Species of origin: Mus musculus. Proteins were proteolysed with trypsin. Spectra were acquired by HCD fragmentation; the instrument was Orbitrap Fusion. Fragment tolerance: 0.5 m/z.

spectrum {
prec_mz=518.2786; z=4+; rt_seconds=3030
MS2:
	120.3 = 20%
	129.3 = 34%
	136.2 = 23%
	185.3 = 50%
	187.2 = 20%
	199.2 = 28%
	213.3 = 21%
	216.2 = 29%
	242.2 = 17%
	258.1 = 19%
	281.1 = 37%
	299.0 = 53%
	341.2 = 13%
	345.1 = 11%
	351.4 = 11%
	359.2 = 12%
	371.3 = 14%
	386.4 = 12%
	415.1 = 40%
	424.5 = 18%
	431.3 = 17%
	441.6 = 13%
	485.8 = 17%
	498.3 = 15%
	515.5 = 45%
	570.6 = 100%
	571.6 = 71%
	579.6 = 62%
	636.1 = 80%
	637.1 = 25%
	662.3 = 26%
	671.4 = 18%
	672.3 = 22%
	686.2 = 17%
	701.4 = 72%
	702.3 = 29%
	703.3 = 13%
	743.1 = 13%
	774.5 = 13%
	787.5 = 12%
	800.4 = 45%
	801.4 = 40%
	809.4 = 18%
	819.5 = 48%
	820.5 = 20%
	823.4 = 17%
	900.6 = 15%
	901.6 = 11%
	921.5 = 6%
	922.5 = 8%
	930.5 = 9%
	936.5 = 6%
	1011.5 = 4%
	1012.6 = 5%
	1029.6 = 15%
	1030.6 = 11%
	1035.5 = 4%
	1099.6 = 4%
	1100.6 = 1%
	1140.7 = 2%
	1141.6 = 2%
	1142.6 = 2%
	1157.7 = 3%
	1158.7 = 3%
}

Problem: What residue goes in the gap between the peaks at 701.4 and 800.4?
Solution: They sit 99.0 apart, and that matches valine (V) (residue mass 99.1).

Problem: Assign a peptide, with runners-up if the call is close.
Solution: KQEEADVIQEVLEKHFK
Estimated probability: 99%
Could also be: none found

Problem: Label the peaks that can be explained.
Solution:
ion	m/z
b(2)^2 or y(1)-H2O	129.3
y(3)^2	216.2
b(4)^2	258.1
y(5)^2	345.1
b(6)^2	351.4
b(3)	386.4
y(10)^3	424.5
y(3)	431.3
b(4)-NH3	498.3
y(8)^2	515.5
y(9)^2	579.6
y(10)^2	636.1
y(5)-NH3	671.4
b(6)	701.4
b(6) isotope	702.3
y(12)^2	743.1
b(7)	800.4
y(7)	900.6
y(7) isotope	901.6
y(8)-H2O	1011.5
y(8)-NH3	1012.6
y(8)	1029.6
y(8) isotope	1030.6
y(9)-NH3	1140.7
y(9)-NH3 isotope	1141.6
y(9)	1157.7

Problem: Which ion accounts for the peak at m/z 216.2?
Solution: mz=216.2; ion=y(3)^2; description=the last 3 residues (HFK), charge 2+

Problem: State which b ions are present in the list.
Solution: b3, b4, b6 and b7.

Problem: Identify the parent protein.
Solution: Midasin (Mdn1, A2ANY6), residues 1308 to 1324.

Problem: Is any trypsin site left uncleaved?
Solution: The number of missed sites is 2: after K1 and K14.